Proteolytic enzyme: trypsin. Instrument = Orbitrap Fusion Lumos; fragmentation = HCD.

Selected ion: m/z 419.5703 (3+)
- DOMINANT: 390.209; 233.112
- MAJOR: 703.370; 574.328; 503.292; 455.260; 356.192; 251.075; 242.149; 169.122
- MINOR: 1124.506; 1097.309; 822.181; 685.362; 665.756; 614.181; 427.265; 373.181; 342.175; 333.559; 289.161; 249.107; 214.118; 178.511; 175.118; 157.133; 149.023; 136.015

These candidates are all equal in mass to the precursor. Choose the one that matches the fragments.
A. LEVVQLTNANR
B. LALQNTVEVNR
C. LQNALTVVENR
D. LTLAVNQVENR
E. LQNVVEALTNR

The peptide is LQNVVEALTNR (E).

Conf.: secure
Assignments: 175.118 = y1 +R | 289.161 = y2 +N | 390.209 = y3 +T | 503.292 = y4 +L | 574.328 = y5 +A | 703.370 = y6 +E | 242.149 = b2 +LQ | 356.192 = b3 +N | 455.260 = b4 +V | 373.181 = y3-NH3 | 685.362 = y6-H2O | 427.265 = a4 | 214.118 = internal-NV | 342.175 = internal-QNV